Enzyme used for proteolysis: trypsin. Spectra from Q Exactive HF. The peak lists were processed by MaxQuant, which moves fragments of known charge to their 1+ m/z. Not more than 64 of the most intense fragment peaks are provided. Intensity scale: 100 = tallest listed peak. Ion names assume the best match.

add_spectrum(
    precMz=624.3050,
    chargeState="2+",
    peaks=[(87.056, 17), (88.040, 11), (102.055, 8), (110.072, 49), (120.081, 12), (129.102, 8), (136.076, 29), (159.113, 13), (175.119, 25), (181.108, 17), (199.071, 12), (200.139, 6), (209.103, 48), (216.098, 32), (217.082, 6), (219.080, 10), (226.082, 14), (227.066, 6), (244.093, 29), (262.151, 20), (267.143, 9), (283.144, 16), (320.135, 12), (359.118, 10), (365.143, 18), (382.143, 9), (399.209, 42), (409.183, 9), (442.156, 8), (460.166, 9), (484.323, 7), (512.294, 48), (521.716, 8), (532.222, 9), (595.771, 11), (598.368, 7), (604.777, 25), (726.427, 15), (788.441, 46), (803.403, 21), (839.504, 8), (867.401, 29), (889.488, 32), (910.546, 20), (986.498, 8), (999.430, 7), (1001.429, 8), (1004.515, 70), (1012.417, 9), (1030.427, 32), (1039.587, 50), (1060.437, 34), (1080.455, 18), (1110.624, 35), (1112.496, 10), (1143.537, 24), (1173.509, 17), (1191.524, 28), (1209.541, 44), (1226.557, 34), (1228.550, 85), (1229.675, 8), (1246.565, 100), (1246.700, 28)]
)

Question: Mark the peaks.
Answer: 175.119: y1 +R | 262.151: y2 +S | 399.209: y3 +H | 512.294: y4 +L | 788.441: y6 +YL | 889.488: y7 +T | 1004.515: y8 +D | 244.093: b2 +NE | 359.118: b3 +D | 460.166: b4 +T | 986.498: y8-H2O | 226.082: b2-H2O | 227.066: b2-NH3 | 442.156: b4-H2O | 87.056: a1 | 216.098: a2 | 88.040: immonium D | 102.055: immonium E | 110.072: immonium H | 136.076: immonium Y

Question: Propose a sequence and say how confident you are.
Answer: NEDTYLLHSR
Confidence in the match: confident, 99%
Also possible: n/a

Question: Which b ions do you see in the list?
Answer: b2, b3 and b4.

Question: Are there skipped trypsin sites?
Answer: Zero missed sites.

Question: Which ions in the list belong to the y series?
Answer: y1, y2, y3, y4, y6, y7 and y8.

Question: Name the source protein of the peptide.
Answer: CRISPR-associated nuclease/helicase Cas3 (cas3, A0A2K5ATK8), residues 573 to 582.